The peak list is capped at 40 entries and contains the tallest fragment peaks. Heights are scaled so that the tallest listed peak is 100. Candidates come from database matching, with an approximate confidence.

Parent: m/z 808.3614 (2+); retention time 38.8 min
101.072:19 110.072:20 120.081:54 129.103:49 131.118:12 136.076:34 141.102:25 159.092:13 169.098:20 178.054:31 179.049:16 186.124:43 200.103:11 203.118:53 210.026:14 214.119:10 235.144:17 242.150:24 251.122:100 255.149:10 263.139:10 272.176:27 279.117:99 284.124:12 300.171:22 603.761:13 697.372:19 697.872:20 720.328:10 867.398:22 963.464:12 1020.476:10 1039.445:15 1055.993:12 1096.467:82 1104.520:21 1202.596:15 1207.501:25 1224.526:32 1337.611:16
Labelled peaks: {"y8": 720.328, "y9 +F": 867.398, "y11 +GD": 1039.445, "y12 +G": 1096.467, "y13 +Q": 1224.526, "y14 +I": 1337.611, "b2 +FM": 279.117, "y13-NH3": 1207.501, "y13-H2O^2+": 603.761, "a2": 251.122, "IQ internal": 242.150, "imm(Q)": 101.072, "imm(F)": 120.081}
Shortlist:
- FMIQGGDFTRGDGTGG: 90%
Elemental formula: C68H102N20O24S; Matched intensity: 48%; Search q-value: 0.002; Neutral mass: 1614.708 Da; Peptide ends: one end was not made by the enzyme

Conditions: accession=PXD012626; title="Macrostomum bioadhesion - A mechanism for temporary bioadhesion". Taxonomy: Macrostomum lignano. Experimental condition: strain: DV1; material: tail tissue; extract: deglycosylated. The enzyme used for digestion was Lys-N. MS instrument: Q Exactive | fragmentation: HCD.